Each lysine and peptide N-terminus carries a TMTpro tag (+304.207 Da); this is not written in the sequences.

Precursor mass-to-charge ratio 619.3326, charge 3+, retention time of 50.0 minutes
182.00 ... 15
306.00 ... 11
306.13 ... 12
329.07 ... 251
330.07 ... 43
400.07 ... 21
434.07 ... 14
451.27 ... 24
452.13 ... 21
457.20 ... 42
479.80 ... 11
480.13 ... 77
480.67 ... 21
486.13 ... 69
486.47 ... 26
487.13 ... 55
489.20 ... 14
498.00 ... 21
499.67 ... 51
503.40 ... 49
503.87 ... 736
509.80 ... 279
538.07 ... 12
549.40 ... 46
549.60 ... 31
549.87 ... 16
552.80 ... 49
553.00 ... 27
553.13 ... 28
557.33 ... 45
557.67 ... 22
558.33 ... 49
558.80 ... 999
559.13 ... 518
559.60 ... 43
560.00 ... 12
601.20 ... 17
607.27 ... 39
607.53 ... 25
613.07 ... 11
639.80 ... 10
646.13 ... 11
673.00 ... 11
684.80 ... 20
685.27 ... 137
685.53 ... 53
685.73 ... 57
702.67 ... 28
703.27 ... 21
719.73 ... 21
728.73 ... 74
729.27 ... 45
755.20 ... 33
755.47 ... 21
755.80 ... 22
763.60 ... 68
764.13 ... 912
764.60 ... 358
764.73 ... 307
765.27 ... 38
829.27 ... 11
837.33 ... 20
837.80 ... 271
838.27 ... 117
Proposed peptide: FNKDQQSAFY 99%
PTMs: only the fixed ones
Formula: C73[13C]14H128N16[15N]4O24
Cleavages seen: 4 of 9
Taxon: Staphylococcus aureus
Observed mass: 1854.976 Da
Fragment matches:
y2: 329.07
y3: 400.07
b6++: 685.27
b8++: 764.13
b9++: 837.80

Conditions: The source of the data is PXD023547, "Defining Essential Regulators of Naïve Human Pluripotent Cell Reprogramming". Sample origin: Homo sapiens. Recorded for this sample: material: pluripotent stem cell chromatin; extract: anti-PCGF3+5 chromatin immunoprecipitation (RIME). The proteins had been digested by trypsin. How were the spectra acquired? On Orbitrap Fusion Lumos, using CID. Fragment m/z values are accurate only to about 0.5.